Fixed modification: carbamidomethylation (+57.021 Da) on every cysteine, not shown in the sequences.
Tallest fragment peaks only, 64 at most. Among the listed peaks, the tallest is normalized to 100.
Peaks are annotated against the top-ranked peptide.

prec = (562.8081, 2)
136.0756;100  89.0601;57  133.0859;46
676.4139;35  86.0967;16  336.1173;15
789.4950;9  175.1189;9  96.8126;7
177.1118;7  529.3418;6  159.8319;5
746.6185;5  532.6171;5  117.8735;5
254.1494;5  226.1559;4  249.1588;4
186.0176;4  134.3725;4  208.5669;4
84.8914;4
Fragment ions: 175.1189 (y1) | 529.3418 (y4) | 676.4139 (y5) | 789.4950 (y6) | 336.1173 (b3) | 86.0967 (L/I immonium) | 136.0756 (Y immonium)
What it could be:
1. DGYLFQLLR (secure)
PTMs: none | Molecular formula: C53H81N13O14 | Precursor error: -0.8 ppm | Explained intensity: 53% | Bond coverage: 4 of 8 | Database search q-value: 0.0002 | Protein match: Histidine-rich glycoprotein (HRG, P04196) | Protein positions: 44-52 | Organism: Homo sapiens | Residues the ladder does not order: D1-Y3, Q6-L8

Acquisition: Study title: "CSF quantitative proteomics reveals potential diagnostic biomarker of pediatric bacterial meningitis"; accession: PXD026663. Taxon: Homo sapiens. Recorded for this sample: material: cerebrospinal fluid. Peptides were produced with trypsin as the protease. The instrument was Q Exactive. Fragment peaks have been charge-reduced to 1+ wherever their charge could be determined.